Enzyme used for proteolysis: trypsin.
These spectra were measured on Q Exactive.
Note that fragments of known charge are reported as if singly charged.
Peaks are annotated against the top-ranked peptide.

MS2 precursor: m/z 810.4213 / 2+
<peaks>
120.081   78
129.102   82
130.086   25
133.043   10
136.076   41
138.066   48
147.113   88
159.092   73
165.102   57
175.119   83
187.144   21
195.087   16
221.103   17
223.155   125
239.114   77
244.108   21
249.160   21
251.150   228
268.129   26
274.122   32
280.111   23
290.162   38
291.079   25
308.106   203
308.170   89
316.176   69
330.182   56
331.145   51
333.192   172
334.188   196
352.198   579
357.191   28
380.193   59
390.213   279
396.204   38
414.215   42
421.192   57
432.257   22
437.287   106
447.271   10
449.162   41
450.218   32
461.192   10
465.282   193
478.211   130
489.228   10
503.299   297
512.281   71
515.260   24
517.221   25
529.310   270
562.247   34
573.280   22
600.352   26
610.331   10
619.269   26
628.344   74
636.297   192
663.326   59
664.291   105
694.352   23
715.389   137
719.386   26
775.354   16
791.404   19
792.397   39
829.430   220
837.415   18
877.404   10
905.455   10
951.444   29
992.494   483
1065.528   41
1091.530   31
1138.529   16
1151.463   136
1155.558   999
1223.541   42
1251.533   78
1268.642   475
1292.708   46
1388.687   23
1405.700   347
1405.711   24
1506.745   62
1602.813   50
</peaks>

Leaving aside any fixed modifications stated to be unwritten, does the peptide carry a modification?
No, there is none to report.

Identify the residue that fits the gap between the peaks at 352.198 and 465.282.
Subtraction gives 113.084, which matches the residue mass of leucine or isoleucine (L/I) (113.084).

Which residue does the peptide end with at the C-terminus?
Arginine, written R.

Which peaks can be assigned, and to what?
immonium Y 136.076
immonium W 159.092
y1 175.119
a2 187.144
internal TH-H2O 221.103
internal HL-CO 223.155
internal TH 239.114
internal HL 251.150
b3-H2O 334.188
b3 352.198
b6 2+ 396.204
internal HLY 414.215
y4 432.257
a4 437.287
b4-H2O 447.271
b4 465.282
y5-NH3 512.281
internal THLY 515.260
y5 529.310
a5 600.352
b5-H2O 610.331
b5 628.344
y11-H2O 2+ 694.352
y6 715.389
b6 791.404
y7 829.430
b7 905.455
y8 992.494
b8 1091.530
y9-NH3 1138.529
y9 1155.558
y10 1268.642
y11 1405.700
y12 1506.745

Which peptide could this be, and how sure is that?
1) LTHLYYNWPGTVR | very strong